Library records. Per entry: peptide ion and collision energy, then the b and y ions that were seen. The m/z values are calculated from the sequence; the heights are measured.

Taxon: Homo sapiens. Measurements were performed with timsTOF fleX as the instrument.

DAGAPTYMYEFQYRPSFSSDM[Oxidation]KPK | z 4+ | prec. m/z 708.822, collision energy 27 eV
244.093 100 b3+
315.130 44 b4+
519.296 53 y4+
648.324 49 y11++
729.856 39 y12++
867.419 57 y14++
1078.993 9 y17++
1211.048 36 y19++

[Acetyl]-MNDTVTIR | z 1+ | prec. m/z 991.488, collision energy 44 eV
403.128 72 b3+
488.319 83 y4+
589.367 100 y5+
603.244 67 b5+
704.292 59 b6+

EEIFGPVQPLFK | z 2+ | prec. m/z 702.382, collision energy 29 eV
259.092 53 b2+
294.181 31 y2+
372.177 80 b3+
504.318 73 y4+
519.245 77 b4+
576.266 52 b5+
632.377 18 y5+
772.388 37 b7+
828.498 69 y7+
885.519 100 y8+
900.446 9 b8+
1032.588 72 y9+
1257.651 61 b11+

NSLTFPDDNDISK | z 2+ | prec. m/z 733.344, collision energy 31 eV
315.166 30 b3+
416.214 100 b4+
563.282 21 b5+
576.299 21 y5+
691.326 16 y6+
806.353 21 y7+
903.405 76 y8+
1004.432 31 b9+
1050.474 77 y9+
1151.521 29 y10+
1264.606 17 y11+
1319.575 19 b12+
1351.638 6 y12+

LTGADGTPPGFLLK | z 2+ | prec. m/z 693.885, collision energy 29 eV
260.197 63 y2+
343.198 52 b4+
373.281 39 y3+
458.225 68 b5+
515.246 70 b6+
520.349 32 y4+
616.294 100 b7+
674.424 8 y6+
713.346 27 b8+
771.476 86 y7+
872.524 26 y8+
929.545 59 y9+
1044.572 50 y10+
1115.609 35 y11+
1127.573 22 b12+
1172.631 36 y12+
1240.657 27 b13+